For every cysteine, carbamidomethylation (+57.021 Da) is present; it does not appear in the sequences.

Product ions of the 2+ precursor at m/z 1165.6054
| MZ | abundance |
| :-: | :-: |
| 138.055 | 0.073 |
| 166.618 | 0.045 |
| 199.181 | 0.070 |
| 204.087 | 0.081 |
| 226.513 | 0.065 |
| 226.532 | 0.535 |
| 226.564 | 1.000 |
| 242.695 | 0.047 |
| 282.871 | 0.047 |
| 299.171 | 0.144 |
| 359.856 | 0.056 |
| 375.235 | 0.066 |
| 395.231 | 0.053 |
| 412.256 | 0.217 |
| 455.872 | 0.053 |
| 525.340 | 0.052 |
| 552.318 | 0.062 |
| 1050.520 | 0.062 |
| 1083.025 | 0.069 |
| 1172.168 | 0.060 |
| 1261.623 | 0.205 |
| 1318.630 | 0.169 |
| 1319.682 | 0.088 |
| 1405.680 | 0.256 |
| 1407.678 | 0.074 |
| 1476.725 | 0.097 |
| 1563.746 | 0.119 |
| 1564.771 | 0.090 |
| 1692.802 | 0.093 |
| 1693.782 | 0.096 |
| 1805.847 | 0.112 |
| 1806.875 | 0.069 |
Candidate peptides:
1. LINALLESASGPNGTLTMGDISR (confidence 0.90)
Theoretical neutral mass: 2329.1948 Da; Mass error: +0.6 ppm; Intensity explained: 42%; Bonds covered: 10 of 22; Protein: Heme haloperoxidase family profile domain-containing protein (FOMPIDRAFT_99721, S8FKR1); Position in protein: 173-195; Order not fixed by the main ion series: L1-A4, P12-N13, G14-D20, I21-R23
Ion assignments: [(199.181, "a2"), (299.171, "int(INA)"), (375.235, "y3"), (395.231, "b4-NH3"), (412.256, "b4"), (525.340, "b5"), (1050.520, "y10"), (1261.623, "y12"), (1318.630, "y13"), (1319.682, "b14-H2O"), (1405.680, "y14"), (1476.725, "y15"), (1563.746, "y16"), (1692.802, "y17"), (1805.847, "y18")]

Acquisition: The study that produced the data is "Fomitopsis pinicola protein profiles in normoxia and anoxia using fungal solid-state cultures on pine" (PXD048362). Sample origin: Fomitopsis pinicola. Shotgun proteomics compared the brown-rot fungus Fomitopsis pinicola grown in solid-state culture on pine wood under normoxia (air) and anoxia (nitrogen). The aim was to characterise the molecular changes, including wood-degrading enzymes, induced by each atmosphere. Digested with trypsin. These spectra were measured on Orbitrap Exploris 480.